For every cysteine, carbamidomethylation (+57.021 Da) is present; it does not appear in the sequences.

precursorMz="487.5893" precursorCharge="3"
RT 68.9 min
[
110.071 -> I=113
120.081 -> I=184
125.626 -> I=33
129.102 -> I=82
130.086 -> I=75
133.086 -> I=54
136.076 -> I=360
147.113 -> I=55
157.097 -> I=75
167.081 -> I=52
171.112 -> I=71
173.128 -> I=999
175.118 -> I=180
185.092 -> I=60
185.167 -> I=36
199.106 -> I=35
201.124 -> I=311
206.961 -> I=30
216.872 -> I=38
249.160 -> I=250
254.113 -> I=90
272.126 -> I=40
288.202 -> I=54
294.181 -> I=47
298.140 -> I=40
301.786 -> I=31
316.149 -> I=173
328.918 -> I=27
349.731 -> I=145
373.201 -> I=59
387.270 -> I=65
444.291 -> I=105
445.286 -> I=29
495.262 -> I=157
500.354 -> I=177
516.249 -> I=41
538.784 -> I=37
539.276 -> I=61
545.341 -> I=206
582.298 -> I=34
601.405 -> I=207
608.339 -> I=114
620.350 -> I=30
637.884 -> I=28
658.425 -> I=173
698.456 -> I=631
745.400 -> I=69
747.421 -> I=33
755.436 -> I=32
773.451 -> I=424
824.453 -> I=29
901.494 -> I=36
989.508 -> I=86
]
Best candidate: SLPSSPFHLGSGFK
P(correct): 99%
Lower-ranked matches: none in contention
Formula: C68H101N17O19
Error: +0.1 ppm
Share of listed intensity explained: 39%
Bonds covered: 9 of 13
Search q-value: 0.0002
From protein: Serine/threonine-protein phosphatase with EF-hands 2 (Ppef2, O35385)
Measured neutral mass: 1459.746 Da
Peak assignments: 110.071 is imm. H | 120.081 is imm. F | 129.102 is y1-H2O | 130.086 is y1-NH3 | 147.113 is y1 | 173.128 is a2 | 201.124 is b2 | 254.113 is PSS-H2O internal | 272.126 is PSS internal | 294.181 is y2 | 373.201 is y7 2+ | 495.262 is y5 | 516.249 is PSSPF internal | 538.784 is y10 2+ | 582.298 is y11 2+ | 608.339 is y6 | 745.400 is y7 | 989.508 is y9
Likely co-fragmented peptide: SLDLTGIVR/2 at m/z 487.29, with 175.118 is y1 | 316.149 is b3 | 387.270 is y3 | 444.291 is y4 | 545.341 is y5 | 658.425 is y6 | 773.451 is y7

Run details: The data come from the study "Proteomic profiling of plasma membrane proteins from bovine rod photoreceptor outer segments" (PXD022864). Species listed for the study: Bos taurus and Mus musculus. Sample details: material: retina serial section; section number: 5. enzyme=trypsin. Instrument: Q Exactive HF; fragmentation: HCD.